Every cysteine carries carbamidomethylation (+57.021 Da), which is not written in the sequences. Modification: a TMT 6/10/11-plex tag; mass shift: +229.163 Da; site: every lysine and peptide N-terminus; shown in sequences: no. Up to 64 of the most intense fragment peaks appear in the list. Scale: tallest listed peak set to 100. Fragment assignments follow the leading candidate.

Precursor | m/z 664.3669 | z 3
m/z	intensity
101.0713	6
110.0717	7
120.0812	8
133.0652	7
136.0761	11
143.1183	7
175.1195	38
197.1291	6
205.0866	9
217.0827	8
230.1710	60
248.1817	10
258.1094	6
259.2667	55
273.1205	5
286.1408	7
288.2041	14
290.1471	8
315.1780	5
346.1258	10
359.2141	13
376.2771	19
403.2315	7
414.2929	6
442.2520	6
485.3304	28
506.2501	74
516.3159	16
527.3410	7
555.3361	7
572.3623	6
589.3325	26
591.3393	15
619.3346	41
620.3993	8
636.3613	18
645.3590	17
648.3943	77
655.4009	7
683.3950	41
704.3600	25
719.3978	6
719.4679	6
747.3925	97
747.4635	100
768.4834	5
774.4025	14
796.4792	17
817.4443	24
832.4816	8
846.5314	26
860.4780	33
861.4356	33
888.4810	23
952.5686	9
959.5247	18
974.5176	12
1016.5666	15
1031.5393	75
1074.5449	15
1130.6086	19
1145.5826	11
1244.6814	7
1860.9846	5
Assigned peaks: {"b5": 747.4635, "b4": 648.3943, "tag ion": 230.1710, "y1": 175.1195, "b3": 485.3304, "y5": 589.3325, "b6": 846.5314, "y6": 704.3600, "y7": 817.4443, "y8": 888.4810, "y9": 959.5247, "y10": 1074.5449, "y2": 288.2041, "y11": 1145.5826, "imm(Y)": 136.0761, "a4": 620.3993, "VAD internal": 286.1408, "b2": 414.2929, "a5": 719.4679, "ADA internal": 258.1094}
Match: LAAYVVADAAIDTAELR, 0.90
Mods: only the fixed ones
Molecular formula: C86[13C]4H148N21[15N]O28
Theoretical neutral mass: 1990.0938 Da
Explained intensity: 40%
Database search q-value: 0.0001
Organism: Bacillus subtilis
Order not shown by the fragments: L1-A2, T13-E15
Another precursor seems to contribute: EM[+15.9949]LQLVGLSEELLDR, charge 3, m/z 664.03; its peaks: y2 290.1471, y3 403.2315, b2 506.2501, y4 516.3159, b3 619.3346, y5 645.3590, b4 747.3925, y6 774.4025, b5 860.4780, y7 861.4356, y8 974.5176, b7 1016.5666, y9 1031.5393, y10 1130.6086

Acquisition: The sample derives from Bacillus subtilis PY79. Conditions of this sample: strain: PY79; material: mature spores; extract: high pH reversed-phase peptide fraction; fraction: 3. enzyme=trypsin. What were the spectra measured on? Orbitrap Fusion.